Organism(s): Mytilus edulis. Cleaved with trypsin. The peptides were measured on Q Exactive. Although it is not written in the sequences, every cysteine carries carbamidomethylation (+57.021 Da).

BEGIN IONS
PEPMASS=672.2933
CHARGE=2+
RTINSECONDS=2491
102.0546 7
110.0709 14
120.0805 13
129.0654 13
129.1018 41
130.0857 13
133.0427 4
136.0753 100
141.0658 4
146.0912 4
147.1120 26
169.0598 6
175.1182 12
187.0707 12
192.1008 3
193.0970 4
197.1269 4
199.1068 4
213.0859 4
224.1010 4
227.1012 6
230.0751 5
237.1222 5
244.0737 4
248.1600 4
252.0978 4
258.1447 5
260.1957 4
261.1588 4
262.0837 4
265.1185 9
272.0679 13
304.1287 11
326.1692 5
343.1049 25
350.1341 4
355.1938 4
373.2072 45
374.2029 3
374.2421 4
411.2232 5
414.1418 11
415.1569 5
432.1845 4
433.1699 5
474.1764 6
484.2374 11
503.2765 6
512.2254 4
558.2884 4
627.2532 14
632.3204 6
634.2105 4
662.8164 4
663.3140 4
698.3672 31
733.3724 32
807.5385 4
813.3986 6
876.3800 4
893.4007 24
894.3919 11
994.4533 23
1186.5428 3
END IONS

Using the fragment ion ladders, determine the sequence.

The neutral mass is 1342.572 Da for the 2+ precursor at m/z 672.2933.

y ladder from the C-terminus, baseline water + proton = 19.018:
y1 147.1120: +128.0942 = K
y2 260.1957: +113.0837 = L/I
y3 374.2421: +114.0464 = N
y4 503.2765: +129.0344 = E
y5 632.3204: +129.0439 = E
y6 733.3724: +101.0520 = T
y7 893.4007: +160.0283 = C(+57.02)
y8 994.4533: +101.0526 = T
From the end of the y ladder to the whole peptide (MH+): 349.13 = a gap consistent with W + Y

b ions read from the N-terminal end; the starting point is a proton (1.007):
b(n) 187.0707: +186.0634 = a gap consistent with W, or A + D, or E + G
b(n) 350.1341: +163.0634 = Y

These steps get as far as [186.0634]YTCTEENLK, leaving the gaps open. Each L may be isoleucine.

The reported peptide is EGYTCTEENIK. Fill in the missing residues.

The gap of 186.0634 is EG, calculated 186.064.
Calculated mass 1342.571 Da; observed 1342.572 Da.

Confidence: confident, 99%
Fragment annotation: 102.0546 -> a1+, 129.1018 -> y1-H2O+, 130.0857 -> y1-NH3+, 133.0427 -> Imm-C(cam), 136.0753 -> Imm-Y, 147.1120 -> y1+, 169.0598 -> b2-H2O+, 187.0707 -> b2+, 260.1957 -> y2+, 350.1341 -> b3+, 374.2421 -> y3+, 433.1699 -> b4-H2O+, 503.2765 -> y4+, 632.3204 -> y5+, 733.3724 -> y6+, 876.3800 -> y7-NH3+, 893.4007 -> y7+, 994.4533 -> y8+